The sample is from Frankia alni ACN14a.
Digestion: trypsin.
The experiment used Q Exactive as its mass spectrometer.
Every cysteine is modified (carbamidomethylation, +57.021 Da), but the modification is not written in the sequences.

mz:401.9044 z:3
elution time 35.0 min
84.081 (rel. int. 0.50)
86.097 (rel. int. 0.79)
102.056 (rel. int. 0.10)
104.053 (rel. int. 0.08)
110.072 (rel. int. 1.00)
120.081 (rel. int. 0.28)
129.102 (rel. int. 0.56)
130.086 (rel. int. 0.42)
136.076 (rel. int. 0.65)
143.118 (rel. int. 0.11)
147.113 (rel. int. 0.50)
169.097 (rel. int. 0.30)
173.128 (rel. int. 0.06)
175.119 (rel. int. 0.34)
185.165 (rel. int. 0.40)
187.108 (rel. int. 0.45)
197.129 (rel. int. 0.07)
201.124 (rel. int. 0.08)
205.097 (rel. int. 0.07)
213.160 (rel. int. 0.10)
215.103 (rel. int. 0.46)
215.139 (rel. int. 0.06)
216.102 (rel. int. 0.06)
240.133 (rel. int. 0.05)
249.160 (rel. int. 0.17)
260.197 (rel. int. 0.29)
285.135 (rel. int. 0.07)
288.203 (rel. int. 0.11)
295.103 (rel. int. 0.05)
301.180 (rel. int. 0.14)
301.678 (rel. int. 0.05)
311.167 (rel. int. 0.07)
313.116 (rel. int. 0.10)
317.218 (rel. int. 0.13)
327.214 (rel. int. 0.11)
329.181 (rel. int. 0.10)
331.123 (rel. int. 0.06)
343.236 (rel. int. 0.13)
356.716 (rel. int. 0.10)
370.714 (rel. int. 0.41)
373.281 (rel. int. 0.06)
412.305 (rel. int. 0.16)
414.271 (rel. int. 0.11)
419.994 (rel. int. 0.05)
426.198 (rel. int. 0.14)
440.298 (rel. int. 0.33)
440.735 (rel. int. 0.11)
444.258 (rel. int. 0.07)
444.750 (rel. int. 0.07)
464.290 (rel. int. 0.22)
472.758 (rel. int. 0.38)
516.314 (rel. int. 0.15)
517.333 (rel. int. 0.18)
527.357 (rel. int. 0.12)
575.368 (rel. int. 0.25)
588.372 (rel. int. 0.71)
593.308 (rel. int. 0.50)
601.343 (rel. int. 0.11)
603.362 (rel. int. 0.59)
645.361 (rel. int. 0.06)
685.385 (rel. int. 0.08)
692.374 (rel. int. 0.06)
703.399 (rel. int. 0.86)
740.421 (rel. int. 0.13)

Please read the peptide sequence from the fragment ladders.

The precursor ion (m/z 401.9044, charge 3+) has a neutral mass of 1202.691 Da.

In the y series, reading runs from the C-terminus and begins at water plus a proton (19.018):
y1 147.113: +128.095 = K
y2 260.197: +113.084 = L/I
y3 317.218: +57.021 = G
y4 464.290: +147.072 = F
y5 601.343: +137.053 = H
Step from the last y ion to MH+: 602.36 = a gap that this step does not resolve

The b-ion series, read from the N-terminus, with a start of 1.007 (one proton):
b? 327.214: +326.207 = a gap that this step does not resolve
b? 440.298: +113.084 = L/I
b? 603.362: +163.064 = Y
b? 740.421: +137.059 = H

That gives <gap 326.207>LYHFGLK; these steps do not settle the rest. Leu and Ile weigh the same, so both are written L.

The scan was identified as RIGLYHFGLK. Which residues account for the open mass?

- RIG: calculated 326.207, observed 326.207
Whole peptide: calculated 1202.692 Da, measured 1202.691.

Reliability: confident, 99%
Explained peaks: 84.08 immonium K-NH3, 86.10 immonium L/I, 110.07 immonium H, 120.08 immonium F, 129.10 y1-H2O, 130.09 y1-NH3, 136.08 immonium Y, 147.11 y1, 205.10 internal-FG, 260.20 y2, 285.14 internal-HF, 301.18 y5 2+, 317.22 y3, 327.21 b3, 370.71 b6 2+, 412.31 a4, 440.30 b4, 464.29 y4, 472.76 b8 2+, 575.37 a5, 601.34 y5, 603.36 b5, 740.42 b6
Likely also present: VDAGSLLK [z=2] - 215.10 b2, 373.28 y3, 517.33 y5, 588.37 y6, 703.40 y7